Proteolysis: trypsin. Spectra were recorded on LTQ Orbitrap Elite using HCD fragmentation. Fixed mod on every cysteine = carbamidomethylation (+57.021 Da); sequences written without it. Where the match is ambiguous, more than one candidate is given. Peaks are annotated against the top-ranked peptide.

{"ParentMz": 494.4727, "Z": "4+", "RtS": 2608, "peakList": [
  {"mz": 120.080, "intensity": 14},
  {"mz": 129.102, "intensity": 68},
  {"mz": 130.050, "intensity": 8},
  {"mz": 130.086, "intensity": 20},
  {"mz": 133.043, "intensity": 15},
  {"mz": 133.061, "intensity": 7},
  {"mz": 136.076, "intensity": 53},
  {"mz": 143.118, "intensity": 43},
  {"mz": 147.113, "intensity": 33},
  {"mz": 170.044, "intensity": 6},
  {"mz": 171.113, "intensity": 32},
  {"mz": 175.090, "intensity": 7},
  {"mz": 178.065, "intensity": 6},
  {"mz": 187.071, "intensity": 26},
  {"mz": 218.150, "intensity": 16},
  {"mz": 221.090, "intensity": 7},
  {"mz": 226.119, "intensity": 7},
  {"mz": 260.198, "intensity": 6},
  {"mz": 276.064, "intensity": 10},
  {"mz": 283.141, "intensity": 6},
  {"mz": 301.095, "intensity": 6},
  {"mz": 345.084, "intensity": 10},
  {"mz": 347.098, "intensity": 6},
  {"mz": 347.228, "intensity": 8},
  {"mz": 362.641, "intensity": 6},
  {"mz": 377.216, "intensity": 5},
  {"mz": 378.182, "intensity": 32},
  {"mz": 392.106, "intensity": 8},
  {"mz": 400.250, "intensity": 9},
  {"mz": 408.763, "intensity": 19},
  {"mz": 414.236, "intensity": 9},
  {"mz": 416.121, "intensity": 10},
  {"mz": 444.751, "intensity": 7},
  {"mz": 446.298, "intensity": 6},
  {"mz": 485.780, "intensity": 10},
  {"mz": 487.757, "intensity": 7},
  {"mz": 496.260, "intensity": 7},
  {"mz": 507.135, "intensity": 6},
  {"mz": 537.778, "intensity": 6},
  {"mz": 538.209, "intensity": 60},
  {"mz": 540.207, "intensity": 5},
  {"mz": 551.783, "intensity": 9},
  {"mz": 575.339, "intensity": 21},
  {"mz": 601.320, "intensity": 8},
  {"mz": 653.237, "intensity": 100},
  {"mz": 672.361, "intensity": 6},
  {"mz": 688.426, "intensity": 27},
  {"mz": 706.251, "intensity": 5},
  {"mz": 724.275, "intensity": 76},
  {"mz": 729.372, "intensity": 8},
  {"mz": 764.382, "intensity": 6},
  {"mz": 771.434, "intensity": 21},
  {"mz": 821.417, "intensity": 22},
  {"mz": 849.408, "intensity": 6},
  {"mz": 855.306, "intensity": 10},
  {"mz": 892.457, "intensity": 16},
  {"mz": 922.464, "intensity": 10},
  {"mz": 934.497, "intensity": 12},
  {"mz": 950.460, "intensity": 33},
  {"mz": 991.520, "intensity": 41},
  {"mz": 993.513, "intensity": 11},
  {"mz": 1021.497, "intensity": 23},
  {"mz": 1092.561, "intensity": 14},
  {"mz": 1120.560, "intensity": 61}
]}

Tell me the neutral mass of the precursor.
By the relation M = (m/z − 1.00728) × 4, M is 1973.862 Da.

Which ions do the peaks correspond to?
147.113,y1+
218.150,y2+
378.182,y3+
538.209,y4+
653.237,y5+
724.275,y6+
362.641,y6++
171.113,b2+
771.434,b7+
934.497,b8+
991.520,b9+
496.260,b9++
1120.560,b10+
129.102,y1-H2O+
130.086,y1-NH3+
377.216,b7-H2O++
551.783,b10-H2O++
143.118,a2+
1092.561,a10+
187.071,int GE
221.090,int YG
276.064,int DC
392.106,int CCA
507.135,int ADCC
133.043,immonium C(cam)
136.076,immonium Y

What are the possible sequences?
VATLRETYGEMADCCAK
Match confidence: confident

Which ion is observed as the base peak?
m/z 653.237 is y5+: the last 5 residues (DCCAK), charge 1+.

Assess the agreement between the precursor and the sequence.
The mass error is -1.4 ppm, as the calculated m/z is 494.4734.

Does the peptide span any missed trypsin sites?
n = 1; after R5.

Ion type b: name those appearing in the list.
b2, b7, b8, b9 and b10.